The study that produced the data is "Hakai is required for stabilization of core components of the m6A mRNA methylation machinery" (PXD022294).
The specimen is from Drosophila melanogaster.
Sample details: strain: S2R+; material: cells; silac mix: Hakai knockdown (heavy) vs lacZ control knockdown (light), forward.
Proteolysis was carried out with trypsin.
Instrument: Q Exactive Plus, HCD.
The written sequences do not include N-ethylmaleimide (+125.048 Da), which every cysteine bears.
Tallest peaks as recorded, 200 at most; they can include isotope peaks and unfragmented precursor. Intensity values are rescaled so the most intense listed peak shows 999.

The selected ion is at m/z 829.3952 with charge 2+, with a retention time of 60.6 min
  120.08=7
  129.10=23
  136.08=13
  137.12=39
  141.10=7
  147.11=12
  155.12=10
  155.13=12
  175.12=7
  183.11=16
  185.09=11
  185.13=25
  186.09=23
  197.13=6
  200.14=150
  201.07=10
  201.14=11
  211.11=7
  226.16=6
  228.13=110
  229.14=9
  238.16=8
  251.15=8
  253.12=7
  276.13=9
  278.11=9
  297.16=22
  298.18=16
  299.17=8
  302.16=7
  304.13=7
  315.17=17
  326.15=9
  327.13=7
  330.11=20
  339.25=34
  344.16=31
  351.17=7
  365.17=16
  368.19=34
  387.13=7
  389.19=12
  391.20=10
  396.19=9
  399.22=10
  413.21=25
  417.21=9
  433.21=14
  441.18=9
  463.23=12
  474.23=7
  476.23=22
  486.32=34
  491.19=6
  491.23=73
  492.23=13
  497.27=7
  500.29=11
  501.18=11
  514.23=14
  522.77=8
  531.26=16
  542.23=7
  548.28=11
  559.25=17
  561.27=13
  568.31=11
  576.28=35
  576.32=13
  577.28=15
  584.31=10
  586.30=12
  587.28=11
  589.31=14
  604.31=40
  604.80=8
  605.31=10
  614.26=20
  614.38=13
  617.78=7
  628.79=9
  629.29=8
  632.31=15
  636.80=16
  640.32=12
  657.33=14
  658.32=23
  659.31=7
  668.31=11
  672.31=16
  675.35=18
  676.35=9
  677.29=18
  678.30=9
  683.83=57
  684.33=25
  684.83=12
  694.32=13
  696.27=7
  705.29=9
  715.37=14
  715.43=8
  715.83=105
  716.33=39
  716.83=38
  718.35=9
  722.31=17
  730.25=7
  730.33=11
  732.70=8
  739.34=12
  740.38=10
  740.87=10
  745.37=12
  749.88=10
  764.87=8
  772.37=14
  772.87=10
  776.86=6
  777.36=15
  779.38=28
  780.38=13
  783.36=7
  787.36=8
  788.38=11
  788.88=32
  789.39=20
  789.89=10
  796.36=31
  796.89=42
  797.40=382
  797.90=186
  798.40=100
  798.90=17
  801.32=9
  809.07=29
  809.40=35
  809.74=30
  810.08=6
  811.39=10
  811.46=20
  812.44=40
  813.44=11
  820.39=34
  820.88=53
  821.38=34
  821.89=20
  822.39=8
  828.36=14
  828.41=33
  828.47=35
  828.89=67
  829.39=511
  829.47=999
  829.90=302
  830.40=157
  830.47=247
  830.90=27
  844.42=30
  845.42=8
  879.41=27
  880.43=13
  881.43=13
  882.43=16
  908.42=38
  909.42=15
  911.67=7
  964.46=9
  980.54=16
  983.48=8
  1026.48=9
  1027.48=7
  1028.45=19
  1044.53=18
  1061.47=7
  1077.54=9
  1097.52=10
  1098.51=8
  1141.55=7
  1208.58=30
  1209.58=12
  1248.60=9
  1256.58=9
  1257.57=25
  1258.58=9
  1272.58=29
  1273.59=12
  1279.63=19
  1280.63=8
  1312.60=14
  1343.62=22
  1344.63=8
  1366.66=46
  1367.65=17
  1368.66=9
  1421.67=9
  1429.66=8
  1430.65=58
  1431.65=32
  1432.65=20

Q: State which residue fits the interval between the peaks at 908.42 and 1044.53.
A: The residue mass of lysine (K) with a heavy SILAC label is 136.11, which matches the gap of 136.11.

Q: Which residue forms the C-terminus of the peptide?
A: Arginine (R)

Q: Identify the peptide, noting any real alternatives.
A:
#1 NISACK(+8)EFAQTM(ox)R(+10) - secure

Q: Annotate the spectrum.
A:
120.08 Imm-F
185.13 y1
200.14 a2
201.14 a2 iso1
211.11 b2-NH3
228.13 b2
229.14 b2 iso1
297.16 b3-H2O
315.17 b3
368.19 b4-H2O
387.13 internal SAC
433.21 y3
497.27 y4-CH4SO
522.77 y8++
561.27 y4
568.31 y5-CH4SO
604.80 y9-CH4SO++
614.26 b5
632.31 y5
636.80 y9++
640.32 y10-CH4SO++
672.31 y10++
683.83 y11-CH4SO++
684.33 y11-CH4SO++ iso1
684.83 y11-CH4SO++ iso2
715.37 y6-CH4SO
715.83 y11++
716.33 y11++ iso1
716.83 y11++ iso2
740.38 y12-CH4SO++
740.87 y12-CH4SO++ iso1
772.37 y12++
772.87 y12++ iso1
779.38 y6
780.38 y6 iso1
797.40 prec-CH4SO++
797.90 prec-CH4SO++ iso1
798.40 prec-CH4SO++ iso2
798.90 prec-CH4SO++ iso3
820.39 prec-H2O++
820.88 prec-NH3++
821.38 prec-NH3++ iso1
821.89 prec-NH3++ iso2
822.39 prec-NH3++ iso3
829.39 prec++
829.90 prec++ iso1
830.40 prec++ iso2
830.90 prec++ iso3
844.42 y7-CH4SO
845.42 y7-CH4SO iso1
879.41 b7
908.42 y7
909.42 y7 iso1
980.54 y8-CH4SO
1026.48 b8
1027.48 b8 iso1
1044.53 y8
1097.52 b9
1208.58 y9-CH4SO
1209.58 y9-CH4SO iso1
1272.58 y9
1273.59 y9 iso1
1279.63 y10-CH4SO
1280.63 y10-CH4SO iso1
1343.62 y10
1344.63 y10 iso1
1366.66 y11-CH4SO
1367.65 y11-CH4SO iso1
1368.66 y11-CH4SO iso2
1430.65 y11
1431.65 y11 iso1
1432.65 y11 iso2

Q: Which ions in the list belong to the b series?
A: b2, b3, b5, b7, b8 and b9.